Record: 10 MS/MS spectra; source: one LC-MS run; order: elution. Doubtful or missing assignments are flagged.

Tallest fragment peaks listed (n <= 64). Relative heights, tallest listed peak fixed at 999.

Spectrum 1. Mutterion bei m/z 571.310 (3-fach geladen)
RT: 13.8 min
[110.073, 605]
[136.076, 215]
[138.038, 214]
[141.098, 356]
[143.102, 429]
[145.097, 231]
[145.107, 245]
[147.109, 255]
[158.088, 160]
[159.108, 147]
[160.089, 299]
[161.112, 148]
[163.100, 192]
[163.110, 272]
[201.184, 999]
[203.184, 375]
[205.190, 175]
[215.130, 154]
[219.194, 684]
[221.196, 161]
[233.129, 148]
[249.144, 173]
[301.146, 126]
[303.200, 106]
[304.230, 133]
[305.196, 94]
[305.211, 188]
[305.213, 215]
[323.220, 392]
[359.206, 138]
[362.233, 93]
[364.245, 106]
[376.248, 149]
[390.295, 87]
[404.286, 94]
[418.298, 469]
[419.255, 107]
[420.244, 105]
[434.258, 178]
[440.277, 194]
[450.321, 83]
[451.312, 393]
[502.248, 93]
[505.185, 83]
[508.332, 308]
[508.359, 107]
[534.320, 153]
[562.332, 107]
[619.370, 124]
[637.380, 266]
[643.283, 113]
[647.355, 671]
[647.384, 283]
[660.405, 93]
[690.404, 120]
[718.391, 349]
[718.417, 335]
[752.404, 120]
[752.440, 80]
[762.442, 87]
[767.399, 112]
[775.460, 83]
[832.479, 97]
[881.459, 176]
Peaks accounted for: 451.312 y1+; 508.332 y2+; 637.380 y3+; 752.404 y4+; 881.459 y5+; 418.298 b1+; 647.355 b3+; 718.391 b4+; 390.295 a1+; 619.370 a3+; 690.404 a4+; 305.211 intact tag
Possible sequences:
1) [iTRAQ8plex]-LNDAIEDEGK[iTRAQ8plex] - 99%
Modified residues: an iTRAQ 8-plex tag on the N-terminus and an iTRAQ 8-plex tag on K10
Explained intensity: 23%
Precursor neutral mass: 1710.908 Da

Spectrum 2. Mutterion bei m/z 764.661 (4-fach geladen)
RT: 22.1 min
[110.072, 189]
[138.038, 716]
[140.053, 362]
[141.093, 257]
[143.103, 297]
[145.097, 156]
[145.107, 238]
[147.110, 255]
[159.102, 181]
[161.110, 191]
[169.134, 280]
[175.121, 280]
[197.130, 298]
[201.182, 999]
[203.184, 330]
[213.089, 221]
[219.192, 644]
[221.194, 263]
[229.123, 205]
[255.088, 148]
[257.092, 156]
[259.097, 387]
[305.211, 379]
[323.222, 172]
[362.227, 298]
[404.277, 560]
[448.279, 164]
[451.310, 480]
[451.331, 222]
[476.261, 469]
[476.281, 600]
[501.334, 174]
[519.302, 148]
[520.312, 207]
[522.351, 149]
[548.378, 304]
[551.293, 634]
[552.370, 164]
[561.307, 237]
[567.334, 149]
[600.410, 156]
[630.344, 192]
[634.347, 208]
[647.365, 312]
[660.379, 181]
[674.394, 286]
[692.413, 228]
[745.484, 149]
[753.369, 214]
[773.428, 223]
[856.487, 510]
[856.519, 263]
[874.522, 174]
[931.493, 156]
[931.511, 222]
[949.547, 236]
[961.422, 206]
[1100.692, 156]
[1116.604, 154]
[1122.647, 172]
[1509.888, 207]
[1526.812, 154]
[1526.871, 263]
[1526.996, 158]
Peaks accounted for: 175.121 y1+; 561.307 y5+; 660.379 y6+; 856.487 y8+; 404.277 b1+; 567.334 b2+; 1100.692 b4+; 305.211 intact tag
Possible sequences:
1) [iTRAQ8plex]-VYTK[iTRAQ8plex]PQGQQPDFSDPVVLSADR - 90%
Modified residues: an iTRAQ 8-plex tag on the N-terminus and an iTRAQ 8-plex tag on K4
Explained intensity: 14%
Precursor neutral mass: 3054.615 Da

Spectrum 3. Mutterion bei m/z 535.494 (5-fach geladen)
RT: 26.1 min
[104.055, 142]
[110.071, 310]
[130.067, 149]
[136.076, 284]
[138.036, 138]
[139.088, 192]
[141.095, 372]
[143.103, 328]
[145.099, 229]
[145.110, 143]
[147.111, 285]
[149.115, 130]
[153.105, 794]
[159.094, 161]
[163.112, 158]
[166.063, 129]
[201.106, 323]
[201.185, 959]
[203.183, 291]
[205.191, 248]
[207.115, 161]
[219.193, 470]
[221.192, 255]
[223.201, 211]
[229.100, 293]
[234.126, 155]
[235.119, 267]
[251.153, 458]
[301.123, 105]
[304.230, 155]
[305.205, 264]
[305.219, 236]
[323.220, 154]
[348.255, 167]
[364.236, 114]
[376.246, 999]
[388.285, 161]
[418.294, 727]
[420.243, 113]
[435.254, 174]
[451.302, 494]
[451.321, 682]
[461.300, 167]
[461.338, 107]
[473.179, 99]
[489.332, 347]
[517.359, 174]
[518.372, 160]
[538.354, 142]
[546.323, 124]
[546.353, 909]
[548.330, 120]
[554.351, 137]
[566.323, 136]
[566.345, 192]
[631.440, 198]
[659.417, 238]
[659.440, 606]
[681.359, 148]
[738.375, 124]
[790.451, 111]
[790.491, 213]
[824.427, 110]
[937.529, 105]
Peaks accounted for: 451.321 y1+; 566.345 y2+; 681.359 y3+; 376.246 b1+; 489.332 b2+; 546.353 b3+; 659.440 b4+; 790.491 b5+; 548.330 y2-H2O+; 348.255 a1+; 461.338 a2+; 631.440 a4+; 104.055 immonium M
Possible sequences:
1) [iTRAQ8plex]-AIGLMPMIDQGEK[iTRAQ8plex]DDK[iTRAQ8plex] - 99%
Modified residues: an iTRAQ 8-plex tag on the N-terminus, an iTRAQ 8-plex tag on K13 and an iTRAQ 8-plex tag on K16
Explained intensity: 28%
Precursor neutral mass: 2672.434 Da

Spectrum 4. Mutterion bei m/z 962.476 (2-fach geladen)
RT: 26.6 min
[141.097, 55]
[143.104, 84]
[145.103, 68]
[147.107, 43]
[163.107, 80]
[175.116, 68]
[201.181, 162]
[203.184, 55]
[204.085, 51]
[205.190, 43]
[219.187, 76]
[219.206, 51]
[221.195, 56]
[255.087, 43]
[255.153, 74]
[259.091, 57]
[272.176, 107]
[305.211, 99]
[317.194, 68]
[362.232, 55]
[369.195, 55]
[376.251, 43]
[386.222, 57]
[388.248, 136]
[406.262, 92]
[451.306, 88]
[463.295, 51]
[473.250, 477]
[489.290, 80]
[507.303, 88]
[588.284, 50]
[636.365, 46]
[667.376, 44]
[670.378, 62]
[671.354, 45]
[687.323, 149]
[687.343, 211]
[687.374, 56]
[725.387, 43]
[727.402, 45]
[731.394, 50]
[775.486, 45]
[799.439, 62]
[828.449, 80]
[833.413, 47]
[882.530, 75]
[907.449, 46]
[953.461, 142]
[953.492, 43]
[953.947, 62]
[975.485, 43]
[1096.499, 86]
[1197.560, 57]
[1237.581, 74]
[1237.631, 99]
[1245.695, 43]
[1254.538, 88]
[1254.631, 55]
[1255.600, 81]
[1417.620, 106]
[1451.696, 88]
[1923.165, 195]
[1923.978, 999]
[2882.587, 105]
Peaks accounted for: 175.116 y1+; 272.176 y2+; 473.250 y4+; 588.284 y5+; 687.343 y6+; 1096.499 y9+; 1197.560 y10+; 1417.620 y12+; 406.262 b1+; 507.303 b2+; 670.378 b3+; 727.402 b4+; 828.449 b5+; 1237.581 b8+; 1451.696 b10+; 369.195 y3-NH3+; 489.290 b2-H2O+; 953.461 prec-H2O++; 953.947 prec-NH3++; 305.211 intact tag
Possible sequences:
1) [iTRAQ8plex]-TTYGTFFDVDSNPR - 99%
Modified residues: an iTRAQ 8-plex tag on the N-terminus
Explained intensity: 35%
Precursor neutral mass: 1922.937 Da

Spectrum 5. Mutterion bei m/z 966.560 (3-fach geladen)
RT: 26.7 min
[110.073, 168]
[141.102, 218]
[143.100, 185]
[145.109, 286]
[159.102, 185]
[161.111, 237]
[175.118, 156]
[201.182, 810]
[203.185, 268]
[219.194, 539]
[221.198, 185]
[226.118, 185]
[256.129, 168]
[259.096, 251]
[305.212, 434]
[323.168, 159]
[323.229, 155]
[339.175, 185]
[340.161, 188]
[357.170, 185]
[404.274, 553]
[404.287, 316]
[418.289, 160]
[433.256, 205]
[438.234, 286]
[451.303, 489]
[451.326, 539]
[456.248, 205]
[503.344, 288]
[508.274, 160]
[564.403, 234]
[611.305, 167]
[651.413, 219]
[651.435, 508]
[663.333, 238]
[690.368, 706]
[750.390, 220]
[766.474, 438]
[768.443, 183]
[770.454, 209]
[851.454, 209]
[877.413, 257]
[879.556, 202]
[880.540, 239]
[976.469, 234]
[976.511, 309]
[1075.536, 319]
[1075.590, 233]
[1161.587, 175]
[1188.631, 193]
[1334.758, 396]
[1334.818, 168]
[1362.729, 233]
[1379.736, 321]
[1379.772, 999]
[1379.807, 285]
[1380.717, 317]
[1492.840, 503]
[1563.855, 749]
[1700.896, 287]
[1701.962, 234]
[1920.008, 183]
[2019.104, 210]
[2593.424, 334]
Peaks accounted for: 451.326 y1+; 564.403 y2+; 651.435 y3+; 766.474 y4+; 879.556 y5+; 1334.758 y10+; 404.287 b1+; 503.344 b2+; 1379.772 b9+; 1492.840 b10+; 1563.855 b11+; 2019.104 b16+; 1362.729 b9-NH3+; 1700.896 b13-NH3+; 226.118 internal APG; 256.129 internal PGT; 456.248 internal PGTTV; 110.073 immonium H; 305.212 intact tag
Possible sequences:
1) [iTRAQ8plex]-VVHEREPLDIAPGTTVIDSLK[iTRAQ8plex] - 99%
Modified residues: an iTRAQ 8-plex tag on the N-terminus and an iTRAQ 8-plex tag on K21
Explained intensity: 37%
Precursor neutral mass: 2896.658 Da

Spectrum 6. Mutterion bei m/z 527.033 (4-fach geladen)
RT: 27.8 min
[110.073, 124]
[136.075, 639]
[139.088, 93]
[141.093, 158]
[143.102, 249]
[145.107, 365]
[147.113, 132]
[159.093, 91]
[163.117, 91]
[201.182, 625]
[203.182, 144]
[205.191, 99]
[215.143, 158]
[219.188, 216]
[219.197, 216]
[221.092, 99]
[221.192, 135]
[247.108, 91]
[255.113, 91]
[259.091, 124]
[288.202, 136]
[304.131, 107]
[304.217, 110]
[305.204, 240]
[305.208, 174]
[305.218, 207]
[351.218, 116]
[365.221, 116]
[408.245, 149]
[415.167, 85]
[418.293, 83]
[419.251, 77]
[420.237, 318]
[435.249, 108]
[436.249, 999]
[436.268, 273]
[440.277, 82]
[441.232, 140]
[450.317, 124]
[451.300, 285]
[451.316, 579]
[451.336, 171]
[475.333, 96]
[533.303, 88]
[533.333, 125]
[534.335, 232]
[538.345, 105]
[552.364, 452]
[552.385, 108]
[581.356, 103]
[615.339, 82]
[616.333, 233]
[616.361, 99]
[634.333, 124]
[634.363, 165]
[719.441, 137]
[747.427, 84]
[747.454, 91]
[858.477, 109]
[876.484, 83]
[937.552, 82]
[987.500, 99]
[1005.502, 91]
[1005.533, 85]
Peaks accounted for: 451.316 y1+; 552.364 y2+; 937.552 y6+; 615.339 y8++; 436.249 b1+; 533.303 b2+; 634.363 b3+; 747.427 b4+; 876.484 b5+; 1005.533 b6+; 616.333 b3-H2O+; 858.477 b5-H2O+; 987.500 b6-H2O+; 719.441 a4+; 441.232 internal PTLE; 136.075 immonium Y
Possible sequences:
1) [iTRAQ8plex]-MPTLEEYGTNLTK[iTRAQ8plex] - 99%
Modified residues: an iTRAQ 8-plex tag on the N-terminus and an iTRAQ 8-plex tag on K13
Explained intensity: 35%
Precursor neutral mass: 2104.103 Da

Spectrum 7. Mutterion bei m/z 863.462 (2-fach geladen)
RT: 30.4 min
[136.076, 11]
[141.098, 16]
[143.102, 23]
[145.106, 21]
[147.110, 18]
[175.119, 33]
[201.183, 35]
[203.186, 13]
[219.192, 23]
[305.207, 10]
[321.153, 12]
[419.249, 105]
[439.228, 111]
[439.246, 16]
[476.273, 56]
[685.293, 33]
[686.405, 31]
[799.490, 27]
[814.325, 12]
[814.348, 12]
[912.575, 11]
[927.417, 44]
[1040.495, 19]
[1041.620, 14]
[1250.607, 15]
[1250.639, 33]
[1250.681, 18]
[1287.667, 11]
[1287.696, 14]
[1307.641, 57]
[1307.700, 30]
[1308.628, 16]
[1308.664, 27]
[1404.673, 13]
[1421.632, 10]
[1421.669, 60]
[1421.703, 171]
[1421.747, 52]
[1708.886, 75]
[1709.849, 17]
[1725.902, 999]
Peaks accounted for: 175.119 y1+; 439.228 y3+; 685.293 y5+; 814.348 y6+; 927.417 y7+; 1040.495 y8+; 1250.639 y10+; 1307.641 y11+; 419.249 b1+; 476.273 b2+; 686.405 b4+; 799.490 b5+; 912.575 b6+; 1041.620 b7+; 1287.696 b9+; 321.153 y2-NH3+; 1725.902 prec+; 136.076 immonium Y
Possible sequences:
1) [iTRAQ8plex]-NGPIILEMDTYR - 80%
2) [iTRAQ8plex]-NGPLILEMDTYR - 20%
I/L variants: identical fragment masses.
Precursor neutral mass: 1724.909 Da

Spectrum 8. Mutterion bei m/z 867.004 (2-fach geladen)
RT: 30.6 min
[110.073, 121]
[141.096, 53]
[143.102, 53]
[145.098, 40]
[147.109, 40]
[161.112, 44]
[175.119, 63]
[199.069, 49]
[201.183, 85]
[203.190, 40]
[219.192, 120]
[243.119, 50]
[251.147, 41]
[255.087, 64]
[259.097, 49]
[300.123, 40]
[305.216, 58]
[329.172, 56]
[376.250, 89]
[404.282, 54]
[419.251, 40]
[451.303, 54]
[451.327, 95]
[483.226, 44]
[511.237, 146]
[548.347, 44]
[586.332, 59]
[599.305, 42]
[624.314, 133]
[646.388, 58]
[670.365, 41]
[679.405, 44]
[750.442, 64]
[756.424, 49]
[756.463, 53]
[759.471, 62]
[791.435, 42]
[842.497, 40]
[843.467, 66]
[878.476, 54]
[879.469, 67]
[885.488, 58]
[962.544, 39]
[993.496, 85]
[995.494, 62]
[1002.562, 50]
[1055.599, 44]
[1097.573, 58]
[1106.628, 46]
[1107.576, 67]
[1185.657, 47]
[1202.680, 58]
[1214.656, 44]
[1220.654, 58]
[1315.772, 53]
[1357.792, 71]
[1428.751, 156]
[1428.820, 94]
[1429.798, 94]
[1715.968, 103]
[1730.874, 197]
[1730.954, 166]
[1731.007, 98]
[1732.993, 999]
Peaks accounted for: 175.119 y1+; 586.332 y6+; 756.424 y8+; 376.250 b1+; 750.442 b4+; 1315.772 b10+; 419.251 y9-H2O++; 1732.993 prec+
Possible sequences:
1) [iTRAQ8plex]-AFLNQVGLPAVSGR - 90%
Modified residues: an iTRAQ 8-plex tag on the N-terminus
Explained intensity: 27%
Precursor neutral mass: 1731.993 Da

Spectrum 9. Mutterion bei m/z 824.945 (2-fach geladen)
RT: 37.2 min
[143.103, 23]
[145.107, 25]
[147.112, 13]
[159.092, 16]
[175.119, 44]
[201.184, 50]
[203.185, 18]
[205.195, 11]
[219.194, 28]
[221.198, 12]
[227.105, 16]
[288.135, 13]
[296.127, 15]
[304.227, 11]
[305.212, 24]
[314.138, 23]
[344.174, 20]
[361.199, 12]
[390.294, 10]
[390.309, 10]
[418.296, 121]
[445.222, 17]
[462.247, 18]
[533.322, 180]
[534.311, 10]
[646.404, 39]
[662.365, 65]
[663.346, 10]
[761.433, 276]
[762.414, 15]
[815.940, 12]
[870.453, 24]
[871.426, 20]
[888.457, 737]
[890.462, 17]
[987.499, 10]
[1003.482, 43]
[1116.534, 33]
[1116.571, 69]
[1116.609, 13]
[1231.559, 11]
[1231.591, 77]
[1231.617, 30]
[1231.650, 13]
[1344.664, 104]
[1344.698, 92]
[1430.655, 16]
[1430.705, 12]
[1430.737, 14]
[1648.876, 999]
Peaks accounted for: 175.119 y1+; 361.199 y2+; 462.247 y3+; 662.365 y5+; 888.457 y7+; 1003.482 y8+; 1116.571 y9+; 1231.591 y10+; 418.296 b1+; 533.322 b2+; 646.404 b3+; 761.433 b4+; 344.174 y2-NH3+; 445.222 y3-NH3+; 870.453 y7-H2O+; 871.426 y7-NH3+; 815.940 prec-H2O++; 1648.876 prec+; 288.135 internal TW; 159.092 immonium W; 305.212 intact tag
Possible sequences:
1) [iTRAQ8plex]-LDIDPESITWR - 99%
Modified residues: an iTRAQ 8-plex tag on the N-terminus
Explained intensity: 81%
Precursor neutral mass: 1647.875 Da

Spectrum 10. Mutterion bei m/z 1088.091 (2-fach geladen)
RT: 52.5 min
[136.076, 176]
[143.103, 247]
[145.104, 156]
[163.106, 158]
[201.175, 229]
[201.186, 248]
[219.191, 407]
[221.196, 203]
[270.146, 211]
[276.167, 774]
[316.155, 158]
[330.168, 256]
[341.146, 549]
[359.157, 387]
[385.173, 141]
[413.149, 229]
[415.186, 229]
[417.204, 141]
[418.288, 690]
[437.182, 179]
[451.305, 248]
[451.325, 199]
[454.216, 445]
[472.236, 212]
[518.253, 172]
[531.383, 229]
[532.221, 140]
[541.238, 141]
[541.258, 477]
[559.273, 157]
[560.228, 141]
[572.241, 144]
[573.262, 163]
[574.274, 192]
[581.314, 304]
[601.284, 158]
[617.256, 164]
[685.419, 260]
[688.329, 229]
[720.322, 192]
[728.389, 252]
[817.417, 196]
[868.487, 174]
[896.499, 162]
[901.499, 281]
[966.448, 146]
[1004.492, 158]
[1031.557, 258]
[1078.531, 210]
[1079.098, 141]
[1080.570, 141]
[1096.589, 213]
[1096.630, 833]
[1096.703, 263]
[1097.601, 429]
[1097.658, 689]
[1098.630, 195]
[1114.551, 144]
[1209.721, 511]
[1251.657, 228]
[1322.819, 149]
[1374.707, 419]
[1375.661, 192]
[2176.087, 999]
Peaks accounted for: 276.167 y2+; 1031.557 y9+; 531.383 b2+; 728.389 y6-H2O+; 136.076 immonium Y
Possible sequences:
1) [iTRAQ8plex]-LLGYEYTGVELEIDTR - 60%
2) something else - 40%
Precursor neutral mass: 2174.167 Da

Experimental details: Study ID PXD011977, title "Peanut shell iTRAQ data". The origin of the sample is Arachis hypogaea. Conditions of this sample: run type: fraction series; material: shell; extract: high-pH reversed-phase peptide fraction; itraq channels: mixed treatment conditions. The proteins were cleaved with trypsin. The data come from TripleTOF 5600.